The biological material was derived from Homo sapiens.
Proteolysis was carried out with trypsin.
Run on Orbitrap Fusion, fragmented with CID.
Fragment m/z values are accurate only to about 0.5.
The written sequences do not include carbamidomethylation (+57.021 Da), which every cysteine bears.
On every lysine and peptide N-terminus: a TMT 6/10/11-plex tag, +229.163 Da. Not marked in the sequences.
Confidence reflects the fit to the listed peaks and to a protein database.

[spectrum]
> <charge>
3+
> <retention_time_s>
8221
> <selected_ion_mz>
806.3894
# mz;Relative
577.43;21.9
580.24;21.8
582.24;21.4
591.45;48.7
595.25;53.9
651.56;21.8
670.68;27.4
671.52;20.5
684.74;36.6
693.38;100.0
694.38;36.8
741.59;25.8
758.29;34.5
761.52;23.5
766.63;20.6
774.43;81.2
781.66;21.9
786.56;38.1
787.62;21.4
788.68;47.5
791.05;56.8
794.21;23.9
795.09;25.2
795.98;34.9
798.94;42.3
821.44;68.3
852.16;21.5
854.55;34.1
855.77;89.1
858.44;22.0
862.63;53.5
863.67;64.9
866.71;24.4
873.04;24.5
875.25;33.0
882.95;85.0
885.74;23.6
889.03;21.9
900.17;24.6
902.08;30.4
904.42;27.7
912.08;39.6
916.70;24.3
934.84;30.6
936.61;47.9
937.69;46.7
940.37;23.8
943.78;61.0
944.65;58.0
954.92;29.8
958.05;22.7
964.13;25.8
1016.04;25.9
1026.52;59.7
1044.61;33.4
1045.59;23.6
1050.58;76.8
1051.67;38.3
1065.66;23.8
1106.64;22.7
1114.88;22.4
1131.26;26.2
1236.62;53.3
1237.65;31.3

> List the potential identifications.
YGQDYSTHWNDLLFCLR (prob. 99%)

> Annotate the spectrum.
{"b_8 2+": 591.45, "y_4": 595.25, "b_9 2+": 684.74, "b_4": 693.38, "b_4 13C": 694.38, "b_10 2+": 741.59, "y_12 2+": 781.66, "b_11 2+": 798.94, "y_6": 821.44, "b_12 2+": 855.77, "b_13 2+": 912.08, "y_7": 936.61, "b_7": 1044.61, "b_7 13C": 1045.59, "y_8": 1050.58, "y_8 13C": 1051.67, "b_15 2+": 1065.66, "y_9": 1236.62, "y_9 13C": 1237.65}

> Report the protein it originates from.
Tumor necrosis factor receptor superfamily member 10B (TNFRSF10B, O14763), residues 99 to 115.

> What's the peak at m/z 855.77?
Ion: b_12 2+. m/z: 855.77. Corresponds to the first 12 residues (YGQDYSTHWNDL), charge 2+.

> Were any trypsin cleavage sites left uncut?
The peptide contains none.

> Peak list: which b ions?
b4, b7, b8, b9, b10, b11, b12, b13 and b15.